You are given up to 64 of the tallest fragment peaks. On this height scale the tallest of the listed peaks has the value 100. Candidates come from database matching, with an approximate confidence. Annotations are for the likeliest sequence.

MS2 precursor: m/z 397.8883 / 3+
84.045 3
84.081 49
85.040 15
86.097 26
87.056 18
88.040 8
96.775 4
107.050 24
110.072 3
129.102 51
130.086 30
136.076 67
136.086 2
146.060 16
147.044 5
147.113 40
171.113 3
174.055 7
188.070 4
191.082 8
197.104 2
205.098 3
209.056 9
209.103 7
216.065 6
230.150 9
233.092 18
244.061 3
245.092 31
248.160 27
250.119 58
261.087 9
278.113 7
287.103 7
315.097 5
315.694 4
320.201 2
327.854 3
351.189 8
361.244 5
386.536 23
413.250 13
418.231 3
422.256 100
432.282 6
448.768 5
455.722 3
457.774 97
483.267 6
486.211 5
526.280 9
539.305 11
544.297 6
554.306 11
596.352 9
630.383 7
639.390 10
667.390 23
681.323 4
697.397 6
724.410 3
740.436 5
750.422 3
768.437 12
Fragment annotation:
imm. K-NH3	84.081
imm. L/I	86.097
a_1	87.056
y_1-H2O	129.102
y_1-NH3	130.086
imm. Y	136.076
y_1	147.113
y_2-H2O	230.150
y_2	248.160
a_2	250.119
b_2-NH3	261.087
b_2	278.113
y_6 2+	315.694
y_3	361.244
y_8-H2O 2+	413.250
y_8 2+	422.256
y_4	432.282
y_9-H2O 2+	448.768
y_9 2+	457.774
y_10 2+	539.305
y_6	630.383
Shortlist:
- NYAGRPTALTK: 99%
Modifications: none | Chemical formula: C52H86N16O16 | Monoisotopic mass: 1190.6408 Da | Share of listed intensity explained: 65% | Cleavages seen: 8 of 10 | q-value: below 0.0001 | Measured neutral mass: 1190.643 Da | Order not shown by the fragments: G4-R5, P6-T7

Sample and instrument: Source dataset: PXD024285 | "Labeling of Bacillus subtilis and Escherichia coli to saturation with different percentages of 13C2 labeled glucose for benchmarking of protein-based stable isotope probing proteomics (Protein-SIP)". Species listed for the study: Escherichia coli and Bacillus subtilis subsp. subtilis 6051-HGW. Sample details: strain: K12; material: cells; medium: M9 minimal medium with glucose; treatment: glucose-2-13C labeling; dose: 0% 13C2 glucose (natural abundance). For digestion, trypsin was used. The fragmentation method was HCD, and the measurements were made on Q Exactive Plus.